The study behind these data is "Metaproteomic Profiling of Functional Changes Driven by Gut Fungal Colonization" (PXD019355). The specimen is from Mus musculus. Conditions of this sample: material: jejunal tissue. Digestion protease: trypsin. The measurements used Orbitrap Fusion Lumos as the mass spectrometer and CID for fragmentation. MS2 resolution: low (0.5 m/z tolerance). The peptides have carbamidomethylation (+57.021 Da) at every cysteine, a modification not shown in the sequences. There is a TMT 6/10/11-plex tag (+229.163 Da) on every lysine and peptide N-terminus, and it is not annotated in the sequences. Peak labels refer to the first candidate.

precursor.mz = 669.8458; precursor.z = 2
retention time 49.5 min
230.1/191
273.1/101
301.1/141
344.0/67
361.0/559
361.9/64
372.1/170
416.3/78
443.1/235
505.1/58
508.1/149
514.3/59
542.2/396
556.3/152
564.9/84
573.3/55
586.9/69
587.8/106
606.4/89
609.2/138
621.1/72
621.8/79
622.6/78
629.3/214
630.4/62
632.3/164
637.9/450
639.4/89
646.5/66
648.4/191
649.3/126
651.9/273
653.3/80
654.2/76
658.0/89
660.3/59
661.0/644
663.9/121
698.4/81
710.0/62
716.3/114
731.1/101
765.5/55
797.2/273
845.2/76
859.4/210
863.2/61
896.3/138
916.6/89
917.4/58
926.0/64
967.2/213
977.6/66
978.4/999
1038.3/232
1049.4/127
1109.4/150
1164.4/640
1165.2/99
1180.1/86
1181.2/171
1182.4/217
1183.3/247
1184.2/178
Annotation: 361.0 y3+ +ADR; 797.2 y7+; 896.3 y8+ +V; 967.2 y9+ +A; 1038.3 y10+ +A; 301.1 b1+ +A; 372.1 b2+ +A; 443.1 b3+ +A; 542.2 b4+ +V; 629.3 b5+ +S; 716.3 b6+ +S; 863.2 b7+ +F; 978.4 b8+ +D; 1049.4 b9+ +A; 1164.4 b10+ +D; 344.0 y3-NH3+; 273.1 a1+; 514.3 a4+; 661.0 precursor-H2O++; 361.9 y3+ isotope; 630.4 b5+ isotope; 1165.2 b10+ isotope
Shortlist: {"AAAVSSFDADR": "secure"}
Mods: only the fixed ones
Theoretical neutral mass: 1337.6778 Da
Precursor error: -0.6 ppm
Backbone bonds with an ion: 10 of 10
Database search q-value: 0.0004
Source protein: Lactase/phlorizin hydrolase (Lct, F8VPT3)
Location: 1698-1708
Precursor neutral mass: 1337.677 Da
Cleavage: one end was not made by the enzyme
Order taken from the database: none